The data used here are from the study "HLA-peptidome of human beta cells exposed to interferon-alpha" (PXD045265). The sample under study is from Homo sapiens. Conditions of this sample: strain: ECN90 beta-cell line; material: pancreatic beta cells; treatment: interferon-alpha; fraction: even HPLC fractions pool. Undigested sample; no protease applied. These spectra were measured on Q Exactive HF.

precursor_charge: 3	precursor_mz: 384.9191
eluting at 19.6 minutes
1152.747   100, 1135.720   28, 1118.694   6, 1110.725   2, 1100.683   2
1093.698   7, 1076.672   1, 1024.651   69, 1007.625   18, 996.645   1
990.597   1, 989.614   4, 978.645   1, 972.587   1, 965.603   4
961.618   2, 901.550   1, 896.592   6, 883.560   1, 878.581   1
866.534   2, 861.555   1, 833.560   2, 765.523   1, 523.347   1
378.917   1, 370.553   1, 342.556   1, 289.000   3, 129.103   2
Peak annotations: y7+ = 883.56, y8+ = 996.65, b4+ = 523.35, b7+ = 878.58, y1-H2O+ = 129.10, y7-NH3+ = 866.53, b7-NH3+ = 861.56, b8-NH3+ = 989.61, parent-H2O+++ = 378.92, parent+ = 1152.75
First choice: RLPRKRAQK
How sure: 0.90
Other contenders: n/a
Elemental formula: C49H93N21O11 | Intensity explained: 42% | Cleavages seen: 4 of 8 | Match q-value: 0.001 | Protein match: Translocon-associated protein subunit alpha (SSR1, P43307) | Residues: 271-279 | Neutral mass: 1151.735 Da | Order not shown by the fragments: P3-R4, K5-A7, Q8-K9